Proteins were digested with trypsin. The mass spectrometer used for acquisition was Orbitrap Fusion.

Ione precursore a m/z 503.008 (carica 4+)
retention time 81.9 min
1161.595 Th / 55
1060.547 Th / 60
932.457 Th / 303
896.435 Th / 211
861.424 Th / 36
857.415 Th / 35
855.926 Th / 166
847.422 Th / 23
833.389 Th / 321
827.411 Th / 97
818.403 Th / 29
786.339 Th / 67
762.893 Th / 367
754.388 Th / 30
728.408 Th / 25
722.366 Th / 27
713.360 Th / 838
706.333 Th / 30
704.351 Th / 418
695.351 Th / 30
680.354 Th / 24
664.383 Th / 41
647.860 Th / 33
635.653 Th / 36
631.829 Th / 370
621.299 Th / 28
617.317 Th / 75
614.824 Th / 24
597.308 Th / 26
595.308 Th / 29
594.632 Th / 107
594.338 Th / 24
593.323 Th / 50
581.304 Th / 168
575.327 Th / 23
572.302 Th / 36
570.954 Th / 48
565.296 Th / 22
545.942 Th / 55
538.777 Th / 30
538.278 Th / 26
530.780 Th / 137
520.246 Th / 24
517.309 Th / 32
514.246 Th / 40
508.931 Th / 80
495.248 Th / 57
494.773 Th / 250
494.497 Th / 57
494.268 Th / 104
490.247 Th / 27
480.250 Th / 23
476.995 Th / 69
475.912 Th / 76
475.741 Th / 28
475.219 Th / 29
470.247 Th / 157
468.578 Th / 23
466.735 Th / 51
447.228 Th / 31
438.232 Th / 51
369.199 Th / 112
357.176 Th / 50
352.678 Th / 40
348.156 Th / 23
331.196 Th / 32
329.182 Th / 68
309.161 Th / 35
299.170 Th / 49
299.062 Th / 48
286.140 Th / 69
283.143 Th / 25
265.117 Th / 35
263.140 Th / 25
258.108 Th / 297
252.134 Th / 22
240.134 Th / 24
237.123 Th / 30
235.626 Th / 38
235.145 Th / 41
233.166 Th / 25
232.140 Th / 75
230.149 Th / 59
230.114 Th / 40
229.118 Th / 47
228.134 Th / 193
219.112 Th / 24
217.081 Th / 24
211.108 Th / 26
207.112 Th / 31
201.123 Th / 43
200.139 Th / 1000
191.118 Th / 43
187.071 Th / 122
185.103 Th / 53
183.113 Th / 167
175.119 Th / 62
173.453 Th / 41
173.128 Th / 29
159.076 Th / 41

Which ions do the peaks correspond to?
200.139 -> a2, 713.360 -> y12^2, 704.351 -> y6, 631.829 -> y11^2, 762.893 -> y13^2, 833.389 -> y7, 932.457 -> y8, 258.108 -> internal AGE, 228.134 -> b2, 581.304 -> y10^2, 855.926 -> y15^2, 470.247 -> y4, 530.780 -> y9^2, 187.071 -> internal GE, 369.199 -> y3, 594.632 -> y16^3, 827.411 -> y14^2, 508.931 -> y13^3, 475.912 -> y12^3, 232.140 -> y2, 617.317 -> y5, 286.140 -> internal GEV, 175.119 -> y1, 1060.547 -> y9, 230.149 -> internal TK, 1161.595 -> y10, 185.103 -> y3^2, 466.735 -> y8^2, 357.176 -> internal AGEV, 299.170 -> b3, 570.954 -> y15^3, 229.118 -> internal EV, 201.123 -> internal EV-CO, 159.076 -> internal GE-CO, 235.145 -> internal VY-CO, 352.678 -> y6^2, 235.626 -> y4^2, 572.302 -> y10-H2O^2, 265.117 -> internal YT, 309.161 -> y5^2, 331.196 -> internal TTK, 237.123 -> internal YT-CO, 818.403 -> y14-H2O^2, 211.108 -> b2-NH3, 263.140 -> internal VY, 217.081 -> internal ES

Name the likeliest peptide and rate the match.
NIAGEVYTTKVESFTHGR (high)

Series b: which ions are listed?
b2 and b3.

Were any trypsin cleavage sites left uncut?
Missed cleavage count: 1; located after K10.

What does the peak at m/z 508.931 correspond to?
What appears at m/z 508.931 is y13^3, namely the last 13 residues (VYTTKVESFTHGR), charge 3+.

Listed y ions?
y1, y2, y3, y4, y5, y6, y7, y8, y9, y10, y11, y12, y13, y14, y15 and y16.